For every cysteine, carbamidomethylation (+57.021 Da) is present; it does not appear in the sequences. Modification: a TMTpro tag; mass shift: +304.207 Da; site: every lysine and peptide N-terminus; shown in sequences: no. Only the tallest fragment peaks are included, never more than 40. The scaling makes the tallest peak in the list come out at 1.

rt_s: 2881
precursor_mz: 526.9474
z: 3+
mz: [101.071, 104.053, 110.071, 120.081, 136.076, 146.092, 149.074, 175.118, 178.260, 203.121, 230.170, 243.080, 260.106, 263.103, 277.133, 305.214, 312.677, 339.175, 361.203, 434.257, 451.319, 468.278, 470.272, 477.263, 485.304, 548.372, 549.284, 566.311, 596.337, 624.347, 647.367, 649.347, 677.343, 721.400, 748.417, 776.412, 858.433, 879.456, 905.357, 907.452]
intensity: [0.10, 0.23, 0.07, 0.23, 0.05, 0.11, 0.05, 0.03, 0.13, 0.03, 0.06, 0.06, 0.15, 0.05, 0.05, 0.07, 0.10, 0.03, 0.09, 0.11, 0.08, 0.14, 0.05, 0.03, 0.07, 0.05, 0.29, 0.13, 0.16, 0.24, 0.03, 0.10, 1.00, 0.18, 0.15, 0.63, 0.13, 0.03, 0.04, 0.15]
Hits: {"YQFDPPGPPTR": "99%"}
Modified residues: only the fixed ones | Theoretical neutral mass: 1577.8163 Da | Intensity explained: 28% | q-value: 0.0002 | Protein match: Titin (Ttn, A2ASS6) | Observed mass: 1577.820 Da | Residues whose order the peaks leave open: F3-D4, P6-G7, P8-T10
Assigned peaks:
- immonium Q, 101.071
- immonium F, 120.081
- immonium Y, 136.076
- y1, 175.118
- cleaved tag, 305.214
- y6^2+, 312.677
- y7^2+, 361.203
- b1, 468.278
- y4, 470.272
- b2, 596.337
- y6, 624.347
- y7, 721.400
- b4, 858.433

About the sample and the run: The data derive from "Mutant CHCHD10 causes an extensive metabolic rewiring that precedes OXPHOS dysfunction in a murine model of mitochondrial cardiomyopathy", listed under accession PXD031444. Organism: Mus musculus. The sample: material: heart. The protease used was trypsin. Precursors were fragmented using HCD; instrument: Orbitrap Fusion Lumos.